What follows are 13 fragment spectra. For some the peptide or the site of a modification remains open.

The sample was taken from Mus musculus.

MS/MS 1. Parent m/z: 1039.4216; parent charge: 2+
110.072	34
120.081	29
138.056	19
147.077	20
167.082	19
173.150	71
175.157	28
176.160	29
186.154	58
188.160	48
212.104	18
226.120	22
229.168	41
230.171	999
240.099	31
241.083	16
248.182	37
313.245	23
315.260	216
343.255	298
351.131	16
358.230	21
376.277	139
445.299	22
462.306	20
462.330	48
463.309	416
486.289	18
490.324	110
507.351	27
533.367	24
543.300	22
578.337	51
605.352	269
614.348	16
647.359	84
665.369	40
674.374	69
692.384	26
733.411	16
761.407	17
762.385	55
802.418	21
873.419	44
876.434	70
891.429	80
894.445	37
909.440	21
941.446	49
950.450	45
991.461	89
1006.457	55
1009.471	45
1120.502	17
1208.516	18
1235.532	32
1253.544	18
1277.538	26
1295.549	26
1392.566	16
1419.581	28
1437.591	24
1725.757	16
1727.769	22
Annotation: {"120.08": "immonium F", "230.17": "tag ion", "315.26": "a_1", "343.26": "b_1", "376.28": "y_1", "445.30": "y_2-H2O", "462.33": "a_2", "463.31": "y_2", "490.32": "b_2", "578.34": "y_3", "605.35": "b_3", "647.36": "y_4-H3PO4", "674.37": "b_4-H3PO4", "761.41": "b_5-H3PO4", "762.39": "y_5-H3PO4", "876.43": "b_6-H3PO4", "891.43": "y_6-H3PO4", "991.46": "b_7-H3PO4", "1006.46": "y_7-H3PO4", "1120.50": "b_8-H3PO4", "1208.52": "y_9-H3PO4", "1235.53": "b_9-H3PO4"}
Best match: [+229.1629]-LFDS[+79.9663]SDDEDS[+79.9663]DSK[+229.1629], 0.55; or [+229.1629]-LFDSS[+79.9663]DDEDS[+79.9663]DSK[+229.1629], 0.45
The fragments leave the site open.
Protein's organism: Mus musculus

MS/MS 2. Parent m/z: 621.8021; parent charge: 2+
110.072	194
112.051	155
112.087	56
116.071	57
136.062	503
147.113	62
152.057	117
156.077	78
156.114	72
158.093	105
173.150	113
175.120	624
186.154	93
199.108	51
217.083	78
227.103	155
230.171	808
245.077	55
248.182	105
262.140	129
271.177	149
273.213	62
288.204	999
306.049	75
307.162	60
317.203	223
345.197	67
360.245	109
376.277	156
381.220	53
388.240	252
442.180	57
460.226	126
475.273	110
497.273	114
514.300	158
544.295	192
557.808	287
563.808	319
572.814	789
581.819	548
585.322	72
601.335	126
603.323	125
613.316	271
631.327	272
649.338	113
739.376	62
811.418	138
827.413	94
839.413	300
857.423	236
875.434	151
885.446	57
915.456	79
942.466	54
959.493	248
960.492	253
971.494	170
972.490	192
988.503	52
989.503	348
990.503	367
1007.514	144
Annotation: {"112.09": "immonium R-NH3", "158.09": "y_1-NH3", "175.12": "y_1", "230.17": "tag ion", "271.18": "y_2-NH3", "288.20": "y_2", "317.20": "b_1", "360.25": "a_2", "388.24": "b_2", "475.27": "b_3", "497.27": "y_4-NH3", "514.30": "y_4", "544.30": "b_4-H3PO4", "572.81": "p-H3PO4²⁺", "601.34": "y_5", "631.33": "b_5-H3PO4", "857.42": "b_7-H3PO4"}
Best match: [+229.1629]-SASS[+79.9663]SPEIR, 0.85; or [+229.1629]-SASSS[+79.9663]PEIR, 0.10
The fragments leave the site open.
Monoisotopic mass: 1241.5856 Da
Bonds covered: 7 of 8
Protein's organism: Mus musculus

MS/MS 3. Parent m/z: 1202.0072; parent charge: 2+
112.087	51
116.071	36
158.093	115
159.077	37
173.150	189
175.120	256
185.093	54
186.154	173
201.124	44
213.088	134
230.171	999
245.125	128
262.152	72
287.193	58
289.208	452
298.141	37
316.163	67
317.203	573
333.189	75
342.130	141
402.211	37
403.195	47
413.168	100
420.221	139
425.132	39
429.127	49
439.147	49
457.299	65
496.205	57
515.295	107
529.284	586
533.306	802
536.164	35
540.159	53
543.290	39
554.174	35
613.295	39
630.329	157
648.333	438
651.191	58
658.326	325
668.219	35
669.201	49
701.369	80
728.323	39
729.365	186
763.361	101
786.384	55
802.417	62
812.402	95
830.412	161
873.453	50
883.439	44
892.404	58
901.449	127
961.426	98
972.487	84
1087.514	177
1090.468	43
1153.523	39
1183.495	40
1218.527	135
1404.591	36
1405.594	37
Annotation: {"112.09": "immonium R-NH3", "158.09": "y_1-NH3", "159.08": "internal-SA", "175.12": "y_1", "185.09": "internal-PD-CO", "201.12": "internal-LS", "213.09": "internal-PD", "230.17": "tag ion", "245.13": "y_2-NH3", "262.15": "y_2", "289.21": "a_1", "316.16": "y_3-NH3", "317.20": "b_1", "333.19": "y_3", "342.13": "internal-PDE", "402.21": "y_4-H2O", "403.20": "y_4-NH3", "413.17": "internal-PDEA", "420.22": "y_4", "515.30": "y_5-H2O", "529.28": "b_3", "533.31": "y_5", "630.33": "y_6-H2O", "648.33": "y_6", "658.33": "b_4", "701.37": "a_5", "729.37": "b_5", "763.36": "y_7", "802.42": "a_6", "812.40": "b_6-H2O", "830.41": "b_6", "873.45": "a_7", "883.44": "b_7-H2O", "892.40": "y_8", "901.45": "b_7", "961.43": "y_9-H3PO4", "972.49": "b_8", "1087.51": "b_9", "1090.47": "y_10-H3PO4", "1218.53": "y_11-H3PO4", "1404.59": "y_13-H3PO4", "1405.59": "y_13-H3PO4 13C"}
Best match: [+229.1629]-SPDEATAADQES[+79.9663]EDDLSASR, 0.99
Monoisotopic mass: 2401.9961 Da
Bonds covered: 16 of 19
Protein's organism: Mus musculus

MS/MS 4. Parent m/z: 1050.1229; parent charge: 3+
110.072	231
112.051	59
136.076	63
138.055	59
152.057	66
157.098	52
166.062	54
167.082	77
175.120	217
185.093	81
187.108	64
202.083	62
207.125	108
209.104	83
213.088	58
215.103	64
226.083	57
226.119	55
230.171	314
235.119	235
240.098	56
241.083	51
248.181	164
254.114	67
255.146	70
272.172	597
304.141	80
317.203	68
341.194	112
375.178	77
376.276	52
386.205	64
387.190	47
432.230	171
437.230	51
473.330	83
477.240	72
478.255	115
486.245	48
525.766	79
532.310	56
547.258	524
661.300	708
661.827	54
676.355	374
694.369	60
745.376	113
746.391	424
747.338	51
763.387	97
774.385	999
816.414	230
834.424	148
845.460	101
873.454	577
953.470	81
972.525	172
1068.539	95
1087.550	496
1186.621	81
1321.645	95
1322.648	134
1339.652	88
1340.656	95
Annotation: {"110.07": "immonium H", "157.10": "internal-PS-CO", "167.08": "internal-PS-H2O", "175.12": "y_1", "185.09": "internal-PS", "187.11": "internal-VS", "202.08": "internal-SN", "207.13": "internal-PH-CO", "209.10": "internal-HA", "213.09": "internal-DP", "215.10": "internal-VD", "230.17": "tag ion", "235.12": "internal-PH", "255.15": "y_2-NH3", "272.17": "y_2", "317.20": "b_1", "341.19": "y_3-H3PO4", "432.23": "b_2", "478.26": "y_4-H3PO4", "486.25": "y_9-H3PO4²⁺", "547.26": "b_3", "661.30": "b_4", "676.36": "y_6-H3PO4", "746.39": "a_5", "763.39": "y_7-H3PO4", "774.39": "b_5", "834.42": "y_8-H3PO4", "845.46": "a_6", "873.45": "b_6", "972.53": "b_7", "1068.54": "y_10-H3PO4", "1087.55": "b_8", "1186.62": "b_9"}
Best match: [+229.1629]-SDDNLVVDVSNEDPSS[+79.9663]PHASPTHS[+79.9663]PR, 0.50; or [+229.1629]-SDDNLVVDVS[+79.9663]NEDPSSPHASPTHS[+79.9663]PR, 0.35; or [+229.1629]-SDDNLVVDVSNEDPS[+79.9663]SPHASPTHS[+79.9663]PR, 0.10
The fragments leave the site open.
Protein's organism: Mus musculus

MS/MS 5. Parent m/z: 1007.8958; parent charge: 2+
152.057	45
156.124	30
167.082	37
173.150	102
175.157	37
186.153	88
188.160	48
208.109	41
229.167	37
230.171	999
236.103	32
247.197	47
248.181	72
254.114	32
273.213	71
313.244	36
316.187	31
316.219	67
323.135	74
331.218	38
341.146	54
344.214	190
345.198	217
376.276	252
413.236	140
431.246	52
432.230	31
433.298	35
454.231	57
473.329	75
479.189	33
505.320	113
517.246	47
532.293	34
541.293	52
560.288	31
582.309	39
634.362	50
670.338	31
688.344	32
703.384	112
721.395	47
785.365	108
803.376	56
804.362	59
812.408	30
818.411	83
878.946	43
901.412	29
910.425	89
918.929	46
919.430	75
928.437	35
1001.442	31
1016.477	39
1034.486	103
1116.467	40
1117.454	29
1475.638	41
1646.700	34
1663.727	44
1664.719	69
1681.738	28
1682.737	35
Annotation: {"230.17": "tag ion", "316.22": "a_1", "344.21": "b_1", "376.28": "y_1", "413.24": "b_2-H2O", "431.25": "b_2", "505.32": "y_2", "541.29": "b_3-H2O", "634.36": "y_3", "670.34": "b_4-H2O", "688.34": "b_4", "703.38": "y_4-H3PO4", "785.37": "b_5-H2O", "803.38": "b_5", "818.41": "y_5-H3PO4", "1001.44": "b_7-H3PO4", "1116.47": "b_8-H3PO4", "1117.45": "b_8-H3PO4 13C"}
Best match: [+229.1629]-NSQEDS[+79.9663]EDS[+79.9663]EEK[+229.1629], 0.50; or [+229.1629]-NS[+79.9663]QEDSEDS[+79.9663]EEK[+229.1629], 0.40
The fragments leave the site open.
Protein's organism: Mus musculus

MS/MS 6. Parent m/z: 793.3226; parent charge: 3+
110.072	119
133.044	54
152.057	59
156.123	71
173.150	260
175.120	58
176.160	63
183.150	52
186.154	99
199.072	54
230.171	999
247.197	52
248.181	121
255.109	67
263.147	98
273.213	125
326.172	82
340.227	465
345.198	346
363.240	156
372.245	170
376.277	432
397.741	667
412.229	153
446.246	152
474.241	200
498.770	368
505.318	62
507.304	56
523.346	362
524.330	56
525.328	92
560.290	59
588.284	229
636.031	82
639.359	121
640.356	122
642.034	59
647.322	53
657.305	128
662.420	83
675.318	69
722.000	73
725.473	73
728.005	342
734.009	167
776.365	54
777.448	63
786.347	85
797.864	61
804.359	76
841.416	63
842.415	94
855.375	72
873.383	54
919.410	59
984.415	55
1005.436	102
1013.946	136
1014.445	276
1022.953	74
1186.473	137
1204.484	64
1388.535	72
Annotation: {"230.17": "tag ion", "340.23": "y_3²⁺", "345.20": "b_1", "376.28": "y_1", "397.74": "y_4²⁺", "446.25": "a_2", "474.24": "b_2", "498.77": "y_6²⁺", "523.35": "y_2", "560.29": "a_3", "588.28": "b_3", "647.32": "a_4", "657.31": "b_4-H2O", "662.42": "y_3-NH3", "675.32": "b_4", "776.37": "a_5", "777.45": "y_4-NH3", "786.35": "b_5-H2O", "804.36": "b_5", "873.38": "b_6-H3PO4"}
Best match: [+229.1629]-DENSES[+79.9663]ES[+79.9663]DSDDRFK[+229.1629], 0.75; or [+229.1629]-DENSES[+79.9663]ESDS[+79.9663]DDRFK[+229.1629], 0.10; or [+229.1629]-DENSESES[+79.9663]DS[+79.9663]DDRFK[+229.1629], 0.10
The fragments leave the site open.
Protein's organism: Mus musculus

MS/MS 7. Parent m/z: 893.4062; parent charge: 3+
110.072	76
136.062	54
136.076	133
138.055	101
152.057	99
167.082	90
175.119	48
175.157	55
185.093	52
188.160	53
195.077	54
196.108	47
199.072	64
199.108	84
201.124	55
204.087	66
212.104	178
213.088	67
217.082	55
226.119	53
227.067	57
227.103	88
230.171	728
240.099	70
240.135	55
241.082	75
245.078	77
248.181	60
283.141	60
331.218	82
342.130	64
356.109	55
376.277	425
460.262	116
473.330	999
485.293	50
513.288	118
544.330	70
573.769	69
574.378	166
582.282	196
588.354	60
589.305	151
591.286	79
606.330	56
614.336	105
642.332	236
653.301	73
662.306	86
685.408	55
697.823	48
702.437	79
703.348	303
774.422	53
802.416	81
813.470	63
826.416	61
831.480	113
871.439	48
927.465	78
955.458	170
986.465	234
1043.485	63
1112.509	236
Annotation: {"230.17": "tag ion", "283.14": "internal-PNA", "331.22": "b_1", "376.28": "y_1", "460.26": "b_2", "473.33": "y_2", "574.38": "y_3", "589.31": "b_3", "685.41": "y_4-NH3", "702.44": "y_4", "703.35": "b_4", "774.42": "a_5", "802.42": "b_5", "813.47": "y_5-H2O", "831.48": "y_5", "871.44": "b_6-H3PO4", "986.47": "b_7-H3PO4", "1043.49": "b_8-H3PO4"}
Best match: [+229.1629]-TEENVS[+79.9663]DGS[+79.9663]PNAGTVEQTPK[+229.1629], 0.90; or [+229.1629]-TEENVS[+79.9663]DGSPNAGT[+79.9663]VEQTPK[+229.1629], 0.05
The fragments leave the site open.
Monoisotopic mass: 2677.1927 Da
Bonds covered: 10 of 19
Protein's organism: Mus musculus

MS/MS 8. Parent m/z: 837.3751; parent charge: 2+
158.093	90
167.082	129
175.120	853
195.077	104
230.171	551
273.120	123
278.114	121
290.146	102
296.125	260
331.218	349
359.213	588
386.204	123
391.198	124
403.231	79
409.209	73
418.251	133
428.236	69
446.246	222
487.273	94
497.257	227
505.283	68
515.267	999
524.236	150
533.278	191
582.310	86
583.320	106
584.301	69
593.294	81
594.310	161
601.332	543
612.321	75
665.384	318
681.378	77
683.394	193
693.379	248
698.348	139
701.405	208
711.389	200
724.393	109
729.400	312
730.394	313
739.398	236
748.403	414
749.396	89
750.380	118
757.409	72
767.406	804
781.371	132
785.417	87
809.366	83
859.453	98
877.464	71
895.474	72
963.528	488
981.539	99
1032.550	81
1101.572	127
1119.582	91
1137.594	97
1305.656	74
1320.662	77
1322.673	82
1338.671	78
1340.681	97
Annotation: {"158.09": "y_1-NH3", "175.12": "y_1", "230.17": "tag ion", "273.12": "y_2-NH3", "290.15": "y_2", "331.22": "a_1", "359.21": "b_1", "386.20": "y_3-NH3", "403.23": "y_3", "418.25": "a_2", "428.24": "b_2-H2O", "446.25": "b_2", "515.27": "b_3-H3PO4", "583.32": "y_5-H2O", "584.30": "y_5-NH3", "601.33": "y_5", "612.32": "b_4-H3PO4", "711.39": "b_5-H3PO4", "767.41": "y_7-H3PO4", "781.37": "a_5", "809.37": "b_5", "963.53": "y_9-H3PO4"}
Best match: [+229.1629]-ESS[+79.9663]PVPS[+79.9663]PTLDR, 0.98
Monoisotopic mass: 1672.7313 Da
Bonds covered: 7 of 11
Protein's organism: Mus musculus

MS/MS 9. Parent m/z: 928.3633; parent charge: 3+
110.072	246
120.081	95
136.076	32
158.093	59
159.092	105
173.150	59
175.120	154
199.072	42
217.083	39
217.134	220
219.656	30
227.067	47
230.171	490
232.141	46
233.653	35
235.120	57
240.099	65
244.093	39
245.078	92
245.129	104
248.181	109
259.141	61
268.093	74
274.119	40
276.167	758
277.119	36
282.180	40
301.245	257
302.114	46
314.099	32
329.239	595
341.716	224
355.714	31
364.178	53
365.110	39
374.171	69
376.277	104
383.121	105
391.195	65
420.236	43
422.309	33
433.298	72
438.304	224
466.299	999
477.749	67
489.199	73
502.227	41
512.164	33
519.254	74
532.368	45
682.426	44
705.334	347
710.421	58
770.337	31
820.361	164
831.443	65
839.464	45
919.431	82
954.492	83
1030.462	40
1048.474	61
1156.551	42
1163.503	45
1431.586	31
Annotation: -
Best match: no peptide assigned

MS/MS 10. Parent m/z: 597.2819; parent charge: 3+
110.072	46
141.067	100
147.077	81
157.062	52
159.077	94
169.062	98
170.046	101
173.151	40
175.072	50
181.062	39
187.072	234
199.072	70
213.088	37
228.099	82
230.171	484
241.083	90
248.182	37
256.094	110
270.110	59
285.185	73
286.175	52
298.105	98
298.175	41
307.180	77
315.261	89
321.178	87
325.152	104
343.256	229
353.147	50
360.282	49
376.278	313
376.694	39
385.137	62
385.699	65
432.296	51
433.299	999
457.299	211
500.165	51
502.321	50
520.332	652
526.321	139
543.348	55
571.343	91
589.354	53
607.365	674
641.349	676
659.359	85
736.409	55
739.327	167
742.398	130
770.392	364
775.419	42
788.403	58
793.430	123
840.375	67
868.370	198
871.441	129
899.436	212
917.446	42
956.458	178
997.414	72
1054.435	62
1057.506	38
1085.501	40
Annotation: {"147.08": "internal-SS-CO", "157.06": "internal-SS-H2O", "159.08": "internal-EG-CO", "169.06": "internal-EG-H2O", "175.07": "internal-SS", "187.07": "internal-EG", "230.17": "tag ion", "315.26": "a_1", "343.26": "b_1", "376.28": "y_1", "433.30": "y_2", "457.30": "b_2", "502.32": "y_3-H2O", "520.33": "y_3", "526.32": "b_3-H3PO4", "589.35": "y_4-H2O", "607.37": "y_4", "641.35": "b_4-H3PO4", "736.41": "y_5", "739.33": "b_4", "770.39": "b_5-H3PO4", "775.42": "y_6-H2O", "793.43": "y_6", "840.38": "a_5", "868.37": "b_5", "899.44": "b_6-H3PO4", "956.46": "b_7-H3PO4", "997.41": "b_6", "1054.44": "b_7", "1085.50": "b_8-H3PO4"}
Best match: [+229.1629]-LNS[+79.9663]DEEGESSGK[+229.1629], 0.99
Monoisotopic mass: 1788.8184 Da
Bonds covered: 10 of 11
Protein's organism: Mus musculus

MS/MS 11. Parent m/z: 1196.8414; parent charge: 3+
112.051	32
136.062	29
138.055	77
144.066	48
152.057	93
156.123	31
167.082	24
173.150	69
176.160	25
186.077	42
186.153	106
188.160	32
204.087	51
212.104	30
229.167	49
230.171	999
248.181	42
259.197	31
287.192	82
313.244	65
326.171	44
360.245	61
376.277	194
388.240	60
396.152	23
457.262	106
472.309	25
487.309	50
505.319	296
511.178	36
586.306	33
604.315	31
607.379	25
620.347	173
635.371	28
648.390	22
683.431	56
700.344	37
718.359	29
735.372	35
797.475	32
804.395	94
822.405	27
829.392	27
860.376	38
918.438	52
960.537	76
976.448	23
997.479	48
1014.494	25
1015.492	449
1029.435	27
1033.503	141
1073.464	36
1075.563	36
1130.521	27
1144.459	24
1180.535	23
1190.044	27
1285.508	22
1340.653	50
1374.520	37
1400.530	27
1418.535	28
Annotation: {"212.10": "internal-PN", "230.17": "tag ion", "259.20": "a_1", "287.19": "b_1", "326.17": "internal-PLD", "360.25": "a_2", "376.28": "y_1", "388.24": "b_2", "457.26": "b_3-H3PO4", "472.31": "internal-NK[+229.1629]", "487.31": "y_2-H2O", "505.32": "y_2", "586.31": "b_4-H3PO4", "620.35": "y_3", "635.37": "internal-YNK[+229.1629]", "683.43": "internal-K[+229.1629]PLD", "700.34": "b_5-H3PO4", "735.37": "y_4", "804.40": "y_5-H3PO4", "829.39": "b_6-H3PO4", "918.44": "y_6-H3PO4", "1015.49": "y_7-H3PO4", "1073.46": "b_8-H3PO4", "1130.52": "y_8-H3PO4", "1340.65": "y_10-H3PO4", "1418.54": "b_11-H3PO4"}
Best match: [+229.1629]-GTS[+79.9663]ENEEDDDDYNK[+229.1629]PLDPNS[+79.9663]DDEK[+229.1629], 0.65; or [+229.1629]-GTSENEEDDDDY[+79.9663]NK[+229.1629]PLDPNS[+79.9663]DDEK[+229.1629], 0.30
The fragments leave the site open.
Protein's organism: Mus musculus

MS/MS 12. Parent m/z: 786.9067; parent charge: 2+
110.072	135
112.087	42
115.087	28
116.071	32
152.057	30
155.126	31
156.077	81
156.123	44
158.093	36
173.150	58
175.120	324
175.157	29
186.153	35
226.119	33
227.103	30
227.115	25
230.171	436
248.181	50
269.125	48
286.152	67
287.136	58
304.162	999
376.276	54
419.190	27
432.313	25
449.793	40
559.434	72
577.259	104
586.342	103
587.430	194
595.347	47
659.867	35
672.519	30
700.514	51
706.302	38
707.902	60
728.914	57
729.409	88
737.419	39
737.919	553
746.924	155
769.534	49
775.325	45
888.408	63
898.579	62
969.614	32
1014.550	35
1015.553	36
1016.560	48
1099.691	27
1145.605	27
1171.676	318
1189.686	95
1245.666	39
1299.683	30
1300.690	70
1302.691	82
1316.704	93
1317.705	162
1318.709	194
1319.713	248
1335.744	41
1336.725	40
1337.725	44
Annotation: {"112.09": "immonium R-NH3", "158.09": "y_1-NH3", "175.12": "y_1", "230.17": "tag ion", "286.15": "y_2-H2O", "287.14": "y_2-NH3", "304.16": "y_2", "419.19": "y_3", "449.79": "b_4-H3PO4²⁺", "559.43": "a_1", "577.26": "y_5", "586.34": "b_7-H3PO4²⁺", "587.43": "b_1", "672.52": "a_2", "700.51": "b_2", "706.30": "y_6", "737.92": "p-H3PO4²⁺", "769.53": "b_3-H3PO4", "775.33": "y_7-H3PO4", "888.41": "y_8-H3PO4", "898.58": "b_4-H3PO4", "969.61": "b_5-H3PO4", "1171.68": "b_7-H3PO4"}
Best match: [+229.1629]-K[+229.1629]LS[+79.9663]EASDER, 0.99
Monoisotopic mass: 1571.7962 Da
Bonds covered: 7 of 8
Protein's organism: Mus musculus

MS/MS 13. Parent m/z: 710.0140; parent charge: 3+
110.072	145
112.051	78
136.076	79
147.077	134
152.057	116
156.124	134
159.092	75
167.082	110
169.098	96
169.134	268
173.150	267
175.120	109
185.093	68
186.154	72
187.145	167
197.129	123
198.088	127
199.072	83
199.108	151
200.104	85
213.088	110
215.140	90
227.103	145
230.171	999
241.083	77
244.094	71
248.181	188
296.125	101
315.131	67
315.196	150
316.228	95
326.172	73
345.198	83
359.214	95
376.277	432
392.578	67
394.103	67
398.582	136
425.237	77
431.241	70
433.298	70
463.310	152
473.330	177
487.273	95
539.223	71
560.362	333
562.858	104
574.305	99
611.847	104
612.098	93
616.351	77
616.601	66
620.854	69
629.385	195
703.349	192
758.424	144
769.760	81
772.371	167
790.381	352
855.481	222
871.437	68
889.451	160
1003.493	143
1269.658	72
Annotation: {"230.17": "tag ion", "315.20": "y_4-H3PO4²⁺", "359.21": "b_1", "376.28": "y_1", "394.10": "internal-PES[+79.9663]", "463.31": "y_2", "487.27": "b_2", "560.36": "y_3", "574.31": "b_3", "629.39": "y_4-H3PO4", "703.35": "b_4", "758.42": "y_5-H3PO4", "772.37": "b_5-H2O", "790.38": "b_5", "855.48": "y_6-H3PO4", "871.44": "b_6-H2O", "889.45": "b_6", "1003.49": "b_7"}
Best match: [+229.1629]-EQSESVNTAPES[+79.9663]PSK[+229.1629], 0.99
Monoisotopic mass: 2127.0139 Da
Bonds covered: 10 of 14
Protein's organism: Mus musculus